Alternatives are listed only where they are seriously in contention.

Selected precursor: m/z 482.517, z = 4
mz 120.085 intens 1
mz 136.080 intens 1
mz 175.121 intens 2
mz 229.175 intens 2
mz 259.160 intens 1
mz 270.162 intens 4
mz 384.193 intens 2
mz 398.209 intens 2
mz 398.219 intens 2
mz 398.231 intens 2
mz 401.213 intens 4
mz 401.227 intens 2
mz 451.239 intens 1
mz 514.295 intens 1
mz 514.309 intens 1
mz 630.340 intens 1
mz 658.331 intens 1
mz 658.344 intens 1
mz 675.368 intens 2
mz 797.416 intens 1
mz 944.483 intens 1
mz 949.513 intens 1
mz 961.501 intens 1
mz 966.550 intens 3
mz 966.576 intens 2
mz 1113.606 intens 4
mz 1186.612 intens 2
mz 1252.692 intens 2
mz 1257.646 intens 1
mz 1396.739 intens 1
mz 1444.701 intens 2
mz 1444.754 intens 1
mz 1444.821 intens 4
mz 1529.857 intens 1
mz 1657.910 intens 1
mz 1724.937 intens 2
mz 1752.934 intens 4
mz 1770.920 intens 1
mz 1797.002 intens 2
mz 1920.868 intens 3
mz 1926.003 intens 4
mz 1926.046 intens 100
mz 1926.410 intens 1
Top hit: [Acetyl]-ARQPYRFPQARIPER [99%]
Modified residues: acetylation on the N-terminus
Elemental formula: C86H135N29O22
Monoisotopic mass: 1926.0336 Da
Matched intensity: 26%
Cleavages seen: 10 of 14
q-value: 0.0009
From protein: Mucolipin-2 (MCOLN2, Q8IZK6)
Taxon: Homo sapiens
Observed mass: 1926.039 Da
Order not shown by the fragments: A1-R2, P4-Y5, P8-Q9, P13-E14
Fragment ions:
401.213 y3
1113.606 y9
1752.934 b14
270.162 b2
966.550 y8
175.121 y1
1724.937 a14
384.193 y3-NH3
398.219 b3
401.227 int RFP
1186.612 b9
1252.692 y10-NH3
1797.002 y14-NH3
1396.739 b11-NH3
658.331 b5
961.501 b7
1257.646 b10
1529.857 y12
1657.910 y13
949.513 y8-NH3
630.340 a5
944.483 b7-NH3
797.416 b6-NH3
514.295 y4

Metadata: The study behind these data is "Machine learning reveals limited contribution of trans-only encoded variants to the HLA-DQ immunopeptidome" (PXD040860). The biological material was derived from Homo sapiens. Recorded for this sample: run type: fraction series; strain: IHW09100; material: HLA-homozygous B lymphoblastoid cells; medium: RPMI with 15% fetal bovine serum and sodium pyruvate; extract: HLA-DQ-bound peptides (SPVL3 antibody affinity eluate); fraction: RP-HPLC fraction 19. No enzymatic digestion preceded the measurement of these peptides. MS/MS acquired on TripleTOF 5600.